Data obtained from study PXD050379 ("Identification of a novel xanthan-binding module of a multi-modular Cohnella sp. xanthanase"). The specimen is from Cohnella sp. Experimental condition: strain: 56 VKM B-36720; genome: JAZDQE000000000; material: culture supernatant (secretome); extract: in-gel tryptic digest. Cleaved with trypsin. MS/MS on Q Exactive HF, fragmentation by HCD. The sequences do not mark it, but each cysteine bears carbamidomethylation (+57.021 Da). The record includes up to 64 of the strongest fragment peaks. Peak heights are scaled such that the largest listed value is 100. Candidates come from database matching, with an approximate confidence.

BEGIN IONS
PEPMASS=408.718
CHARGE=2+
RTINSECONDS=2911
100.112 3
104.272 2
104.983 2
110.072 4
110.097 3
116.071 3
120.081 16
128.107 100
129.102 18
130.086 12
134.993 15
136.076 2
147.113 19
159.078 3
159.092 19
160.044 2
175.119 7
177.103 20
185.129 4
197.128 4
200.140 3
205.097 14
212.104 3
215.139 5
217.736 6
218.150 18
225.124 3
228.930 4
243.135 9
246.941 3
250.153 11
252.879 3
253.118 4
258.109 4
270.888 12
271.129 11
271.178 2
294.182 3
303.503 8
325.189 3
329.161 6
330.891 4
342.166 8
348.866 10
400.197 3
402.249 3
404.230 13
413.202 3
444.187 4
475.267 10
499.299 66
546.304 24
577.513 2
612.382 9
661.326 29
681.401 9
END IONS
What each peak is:
* 147.113 = y1 +K
* 218.150 = y2 +A
* 404.230 = y3 +W
* 475.267 = y4 +A
* 546.304 = y5 +A
* 271.129 = b2 +(ac)-DI
* 342.166 = b3 +A
* 413.202 = b4 +A
* 129.102 = y1-18
* 130.086 = y1-17
* 200.140 = y2-18
* 253.118 = b2-18
* 243.135 = a2
* 329.161 = internal AAW
* 400.197 = internal AAWA
* 159.092 = immonium W
Candidates, best first: {"(ac)-DIAAWAK": 0.85, "something unlisted": 0.15}
Modifications: acetylation on the N-terminus
Formula: C38H57N9O11
Matched intensity: 31%
Bonds covered: 5 of 6
Protein: S-layer homology domain-containing protein (KB449_18785, A0ABT6TJW4)
Observed mass: 815.421 Da